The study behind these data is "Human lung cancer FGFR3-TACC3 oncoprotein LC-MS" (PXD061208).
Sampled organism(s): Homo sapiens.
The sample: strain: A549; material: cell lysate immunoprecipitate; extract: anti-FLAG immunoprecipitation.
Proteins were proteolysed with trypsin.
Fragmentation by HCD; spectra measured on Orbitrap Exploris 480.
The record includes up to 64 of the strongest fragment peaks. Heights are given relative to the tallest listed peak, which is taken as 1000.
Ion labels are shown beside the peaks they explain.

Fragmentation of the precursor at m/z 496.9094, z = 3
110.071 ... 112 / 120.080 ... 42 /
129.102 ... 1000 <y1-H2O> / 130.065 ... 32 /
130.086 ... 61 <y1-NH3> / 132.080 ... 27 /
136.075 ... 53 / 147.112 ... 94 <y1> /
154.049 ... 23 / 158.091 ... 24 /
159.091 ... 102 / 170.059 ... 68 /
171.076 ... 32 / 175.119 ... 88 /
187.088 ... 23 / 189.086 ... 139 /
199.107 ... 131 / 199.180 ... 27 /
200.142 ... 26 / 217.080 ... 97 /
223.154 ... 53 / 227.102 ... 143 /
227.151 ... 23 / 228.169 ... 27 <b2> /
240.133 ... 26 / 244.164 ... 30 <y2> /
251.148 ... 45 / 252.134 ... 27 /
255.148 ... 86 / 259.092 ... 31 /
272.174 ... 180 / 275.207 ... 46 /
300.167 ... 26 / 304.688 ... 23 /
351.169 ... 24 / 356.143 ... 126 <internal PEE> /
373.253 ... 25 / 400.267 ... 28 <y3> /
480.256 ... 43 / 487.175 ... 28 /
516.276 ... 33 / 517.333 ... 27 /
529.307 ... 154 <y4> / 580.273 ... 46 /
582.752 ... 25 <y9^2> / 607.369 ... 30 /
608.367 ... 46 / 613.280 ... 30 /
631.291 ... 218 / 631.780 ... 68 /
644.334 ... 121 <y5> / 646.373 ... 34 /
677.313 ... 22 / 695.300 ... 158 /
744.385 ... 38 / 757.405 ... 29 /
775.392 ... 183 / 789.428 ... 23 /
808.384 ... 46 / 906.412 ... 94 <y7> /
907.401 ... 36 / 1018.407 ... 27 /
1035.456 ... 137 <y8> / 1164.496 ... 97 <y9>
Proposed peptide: VKPEEMMDERPK - 99%
Backbone bonds with an ion: 9 of 11
Source protein: Apoptotic chromatin condensation inducer in the nucleus (ACIN1, Q9UKV3)
Protein's organism: Homo sapiens
Neutral mass: 1487.706 Da
Residues whose order the peaks leave open: V1-K2
Probably mixed in: WIDGATM[Oxidation]GK, 2+, precursor 497.73. Ions: 300.167 is b2 | 351.169 is y3 | 580.273 is y6 | 695.300 is y7 | 808.384 is y8